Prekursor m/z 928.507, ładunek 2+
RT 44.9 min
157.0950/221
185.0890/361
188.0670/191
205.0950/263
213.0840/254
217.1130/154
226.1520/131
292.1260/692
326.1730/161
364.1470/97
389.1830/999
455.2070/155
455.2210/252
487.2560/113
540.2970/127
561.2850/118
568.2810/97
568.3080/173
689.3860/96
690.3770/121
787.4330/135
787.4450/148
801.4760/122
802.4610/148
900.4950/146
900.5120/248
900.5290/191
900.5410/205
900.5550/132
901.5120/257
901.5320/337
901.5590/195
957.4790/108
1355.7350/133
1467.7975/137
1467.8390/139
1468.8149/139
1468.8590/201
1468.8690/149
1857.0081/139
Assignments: 205.0950 -> y1 +W, 292.1260 -> y2 +S, 389.1830 -> y3 +P, 900.5120 -> b8, 1467.7975 -> b13, 326.1730 -> int PDL, 364.1470 -> int SEF, 455.2070 -> int PDLE, 1468.8149 -> b13 M+1
Hits:
  LPKSEFVVPDLELPSW 0.90
Modifications: none | Intensity explained: 35% | Cleavages seen: 4 of 15 | Protein match: Ganglioside GM2 activator (GM2A, P17900) | Organism: Homo sapiens | Neutral mass: 1854.999 Da

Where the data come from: The sample analysed here came from Homo sapiens. Conditions of this sample: run type: fraction series; strain: IHW09023; material: HLA-homozygous B lymphoblastoid cells; medium: RPMI with 15% fetal bovine serum and sodium pyruvate; extract: HLA-DQ-bound peptides (SPVL3 antibody affinity eluate); fraction: RP-HPLC fraction 27. The spectra come from peptides that were not subjected to protease digestion. The instrument was TripleTOF 5600.